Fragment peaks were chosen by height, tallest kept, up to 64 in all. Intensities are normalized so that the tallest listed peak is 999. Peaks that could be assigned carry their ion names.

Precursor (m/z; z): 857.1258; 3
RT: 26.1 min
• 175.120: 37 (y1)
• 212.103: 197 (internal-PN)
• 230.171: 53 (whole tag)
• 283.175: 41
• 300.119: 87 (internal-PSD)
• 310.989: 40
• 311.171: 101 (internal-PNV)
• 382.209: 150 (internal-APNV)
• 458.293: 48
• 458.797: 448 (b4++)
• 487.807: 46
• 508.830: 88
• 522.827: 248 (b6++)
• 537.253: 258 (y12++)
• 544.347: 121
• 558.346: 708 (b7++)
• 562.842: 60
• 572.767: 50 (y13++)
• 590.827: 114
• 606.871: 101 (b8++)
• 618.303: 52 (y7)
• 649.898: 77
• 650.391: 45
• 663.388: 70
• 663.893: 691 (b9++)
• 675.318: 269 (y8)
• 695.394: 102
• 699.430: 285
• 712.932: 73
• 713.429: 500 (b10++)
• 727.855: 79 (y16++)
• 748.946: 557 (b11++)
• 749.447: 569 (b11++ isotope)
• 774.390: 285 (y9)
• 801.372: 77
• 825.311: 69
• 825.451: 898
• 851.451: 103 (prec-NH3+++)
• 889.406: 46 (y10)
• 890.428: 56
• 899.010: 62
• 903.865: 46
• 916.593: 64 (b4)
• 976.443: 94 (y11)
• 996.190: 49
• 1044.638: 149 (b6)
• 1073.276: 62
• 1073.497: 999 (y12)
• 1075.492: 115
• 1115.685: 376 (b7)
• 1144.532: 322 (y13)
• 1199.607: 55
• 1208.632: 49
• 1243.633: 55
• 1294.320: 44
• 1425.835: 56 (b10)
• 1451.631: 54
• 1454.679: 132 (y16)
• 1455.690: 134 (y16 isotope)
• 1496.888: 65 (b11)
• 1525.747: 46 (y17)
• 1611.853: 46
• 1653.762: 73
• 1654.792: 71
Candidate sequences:
  [+229.1629]-IK[+229.1629]TDGAAPNVAPSDVGGGGGTNR: 99%
Chemical formula: C102[13C]8H183N31[15N]2O37
Calculated monoisotopic mass: 2568.3662 Da
Cleavages seen: 13 of 22
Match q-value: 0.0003
Protein match: Contactin-1 (Cntn1, P12960)
Location: 701-723
Taxon: Mus musculus
Neutral mass: 2568.356 Da

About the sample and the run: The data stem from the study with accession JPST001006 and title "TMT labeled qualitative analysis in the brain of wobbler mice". Source organism: Mus musculus. Sample details: material: brain; tmt mix: wobbler and wild type; fraction: 12. Enzyme: trypsin. Mass spectrometer used: Q Exactive.